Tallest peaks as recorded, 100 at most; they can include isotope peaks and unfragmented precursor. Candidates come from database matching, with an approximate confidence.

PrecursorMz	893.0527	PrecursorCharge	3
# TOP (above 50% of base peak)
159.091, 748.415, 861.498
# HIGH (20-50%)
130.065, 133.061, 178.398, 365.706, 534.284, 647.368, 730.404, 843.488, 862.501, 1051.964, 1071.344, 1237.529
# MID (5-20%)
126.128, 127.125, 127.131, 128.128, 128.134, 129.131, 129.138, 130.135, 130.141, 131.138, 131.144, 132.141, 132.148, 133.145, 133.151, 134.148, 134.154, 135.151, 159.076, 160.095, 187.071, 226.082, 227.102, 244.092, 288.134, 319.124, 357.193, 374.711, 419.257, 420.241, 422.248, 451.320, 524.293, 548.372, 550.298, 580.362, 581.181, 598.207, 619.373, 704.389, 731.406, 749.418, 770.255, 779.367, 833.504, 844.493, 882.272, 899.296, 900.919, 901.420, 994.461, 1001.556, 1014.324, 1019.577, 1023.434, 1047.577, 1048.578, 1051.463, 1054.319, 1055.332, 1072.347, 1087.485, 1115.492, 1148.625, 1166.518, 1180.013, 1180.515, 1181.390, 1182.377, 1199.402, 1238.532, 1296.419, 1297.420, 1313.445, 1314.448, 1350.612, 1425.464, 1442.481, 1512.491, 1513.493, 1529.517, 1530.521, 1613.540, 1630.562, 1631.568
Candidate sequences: unidentified
Observed mass: 2676.136 Da

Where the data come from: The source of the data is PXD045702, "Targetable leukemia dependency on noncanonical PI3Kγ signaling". The analysed material came from Homo sapiens. Proteolysis was carried out with trypsin. Measured on Orbitrap Fusion Lumos (HCD).